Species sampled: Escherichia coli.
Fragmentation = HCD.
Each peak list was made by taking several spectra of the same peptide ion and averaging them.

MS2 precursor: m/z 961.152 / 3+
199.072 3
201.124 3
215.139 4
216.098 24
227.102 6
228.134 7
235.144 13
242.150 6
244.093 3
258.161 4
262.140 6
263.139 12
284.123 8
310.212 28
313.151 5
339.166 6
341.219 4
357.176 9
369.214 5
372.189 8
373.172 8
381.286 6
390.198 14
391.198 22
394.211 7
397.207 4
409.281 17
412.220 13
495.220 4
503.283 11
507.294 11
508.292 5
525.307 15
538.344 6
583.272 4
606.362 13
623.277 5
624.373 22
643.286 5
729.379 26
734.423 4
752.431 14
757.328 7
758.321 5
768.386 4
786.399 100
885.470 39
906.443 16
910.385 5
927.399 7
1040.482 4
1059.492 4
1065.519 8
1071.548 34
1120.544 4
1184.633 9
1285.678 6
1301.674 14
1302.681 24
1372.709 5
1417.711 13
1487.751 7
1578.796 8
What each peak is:
262.140  y(2) +DK
390.198  y(3) +Q
503.283  y(4) +I
729.379  y(6) +PE
786.399  y(7) +G
885.470  y(8) +V
1071.548  y(9) +W
1184.633  y(10) +L
1285.678  y(11) +T
1372.709  y(12) +S
1487.751  y(13) +N[Deamidated]
1065.519  y(20)++
216.098  b(2) +SQ
313.151  b(3) +P
412.220  b(4) +V
525.307  b(5) +L
624.373  b(6) +V
752.431  b(7) +Q
372.189  y(3)-H2O
373.172  y(3)-NH3
768.386  y(7)-H2O
1120.544  y(21)-H2O++
199.072  b(2)-NH3
394.211  b(4)-H2O
507.294  b(5)-H2O
606.362  b(6)-H2O
734.423  b(7)-H2O
215.139  internal-TL
227.102  internal-PE
228.134  internal-VQ
242.150  internal-IQ
244.093  internal-QD
284.123  internal-GPE
310.212  internal-PVL
341.219  internal-LVQ
357.176  internal-IQD
397.207  internal-GPEI
409.281  internal-PVLV
583.272  internal-PEIQD
508.292  b(5)-H2O isotope
Ranked matches:
1) SQPVLVQPGQTGAMN[Deamidated]STLWVGPEIQDK: 99%
Theoretical neutral mass: 2880.4328 Da
Bonds covered: 17 of 26
Taxon: Escherichia coli
Order taken from the database: S1-Q2, P8-M14, P22-E23, D26-K27